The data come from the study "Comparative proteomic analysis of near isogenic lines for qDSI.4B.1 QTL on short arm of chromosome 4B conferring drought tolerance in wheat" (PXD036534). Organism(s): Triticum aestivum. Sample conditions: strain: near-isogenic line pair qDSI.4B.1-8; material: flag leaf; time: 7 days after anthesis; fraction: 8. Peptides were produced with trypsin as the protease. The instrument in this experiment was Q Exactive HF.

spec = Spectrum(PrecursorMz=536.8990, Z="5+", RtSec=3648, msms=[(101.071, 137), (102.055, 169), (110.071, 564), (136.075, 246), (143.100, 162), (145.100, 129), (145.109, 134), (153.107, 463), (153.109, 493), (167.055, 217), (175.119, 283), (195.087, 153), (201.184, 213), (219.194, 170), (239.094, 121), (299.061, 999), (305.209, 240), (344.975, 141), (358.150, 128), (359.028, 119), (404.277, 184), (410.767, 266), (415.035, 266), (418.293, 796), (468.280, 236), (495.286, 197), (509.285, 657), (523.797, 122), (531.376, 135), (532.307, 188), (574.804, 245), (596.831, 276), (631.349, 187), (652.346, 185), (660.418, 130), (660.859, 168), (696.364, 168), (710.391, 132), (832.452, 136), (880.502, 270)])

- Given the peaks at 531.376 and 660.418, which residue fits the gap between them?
  The residue matching the gap of 129.042 is glutamate (E), residue mass 129.043.

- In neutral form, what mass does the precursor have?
  That works out to 2679.459 Da: (m/z − 1.00728) × 5.

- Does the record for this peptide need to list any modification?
  Yes, as follows: an iTRAQ 8-plex tag on the N-terminus and an iTRAQ 8-plex tag on K16.

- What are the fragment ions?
  175.119 → y1 +R
410.767 → y4^2 +NVK[iTRAQ8plex]
468.280 → y5^2 +D
532.307 → y6^2 +Q
596.831 → y7^2 +E
660.859 → y8^2 +Q
710.391 → y9^2 +V
832.452 → y11^2 +ML
418.293 → b1 +[iTRAQ8plex]-L
531.376 → b2 +L
660.418 → b3 +E
880.502 → b5 +YG
509.285 → b6^2 +H
574.804 → b7^2 +M
631.349 → b8^2 +L
523.797 → y6-NH3^2
652.346 → y8-NH3^2
195.087 → internal GH
358.150 → internal YGH
101.071 → immonium Q
102.055 → immonium E
110.071 → immonium H
136.075 → immonium Y
305.209 → tag ion

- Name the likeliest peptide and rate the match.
  [iTRAQ8plex]-LLEYGHMLVQEQDNVK[iTRAQ8plex]R (very strong)

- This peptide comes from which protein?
  Ribulose bisphosphate carboxylase/oxygenase activase, chloroplastic (CFC21_052578, A0A9R1G912), residues 383 to 399 (shared; other genes: 9).

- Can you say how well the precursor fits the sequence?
  Calculated m/z 536.8998 implies an error of -1.6 ppm.

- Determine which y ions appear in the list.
  y1, y4, y5, y6, y7, y8, y9 and y11.